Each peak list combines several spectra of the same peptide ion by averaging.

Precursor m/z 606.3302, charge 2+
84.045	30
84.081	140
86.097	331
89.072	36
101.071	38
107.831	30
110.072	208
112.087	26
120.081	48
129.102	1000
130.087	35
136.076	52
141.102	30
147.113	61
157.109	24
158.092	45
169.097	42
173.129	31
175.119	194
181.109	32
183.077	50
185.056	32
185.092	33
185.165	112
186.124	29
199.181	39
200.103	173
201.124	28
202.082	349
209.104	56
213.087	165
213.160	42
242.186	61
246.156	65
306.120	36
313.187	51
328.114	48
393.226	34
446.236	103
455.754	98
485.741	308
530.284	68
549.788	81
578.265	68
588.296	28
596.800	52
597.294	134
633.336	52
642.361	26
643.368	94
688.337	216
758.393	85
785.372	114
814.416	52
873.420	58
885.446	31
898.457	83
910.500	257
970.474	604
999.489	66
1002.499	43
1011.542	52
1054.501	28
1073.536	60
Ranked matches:
1. IKPDDIHFAR (99%)
Mods: none
Elemental formula: C55H86N16O15
Intensity explained: 39%
Bond coverage: 9 of 9
Protein's organism: Escherichia coli
Explained peaks:
84.045	30 "unknown"
84.081	140 "Imm-K-NH3"
86.097	331 "Imm-L/I"
89.072	36 "unknown"
101.071	38 "unknown"
107.831	30 "unknown"
110.072	208 "Imm-H"
112.087	26 "Imm-R-NH3"
120.081	48 "Imm-F"
129.102	1000 "unknown"
130.087	35 "unknown"
136.076	52 "unknown"
141.102	30 "unknown"
147.113	61 "unknown"
157.109	24 "y1-H2O"
158.092	45 "y1-NH3"
169.097	42 "unknown"
173.129	31 "unknown"
175.119	194 "y1"
181.109	32 "unknown"
183.077	50 "unknown"
185.056	32 "unknown"
185.092	33 "unknown"
185.165	112 "unknown"
186.124	29 "unknown"
199.181	39 "unknown"
200.103	173 "unknown"
201.124	28 "unknown"
202.082	349 "unknown"
209.104	56 "unknown"
213.087	165 "unknown"
213.160	42 "unknown"
242.186	61 "b2"
246.156	65 "y2"
306.120	36 "unknown"
313.187	51 "unknown"
328.114	48 "int PDD"
393.226	34 "y3"
446.236	103 "unknown"
455.754	98 "unknown"
485.741	308 "y8^2"
530.284	68 "y4"
549.788	81 "y9^2"
578.265	68 "int PDDIH"
588.296	28 "unknown"
596.800	52 "unknown"
597.294	134 "unknown"
633.336	52 "unknown"
642.361	26 "unknown"
643.368	94 "y5"
688.337	216 "unknown"
758.393	85 "y6"
785.372	114 "unknown"
814.416	52 "unknown"
873.420	58 "y7"
885.446	31 "unknown"
898.457	83 "unknown"
910.500	257 "unknown"
970.474	604 "y8"
999.489	66 "unknown"
1002.499	43 "unknown"
1011.542	52 "unknown"
1054.501	28 "unknown"
1073.536	60 "unknown"

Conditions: Sampled organism(s): Escherichia coli. The spectra were recorded with HCD fragmentation.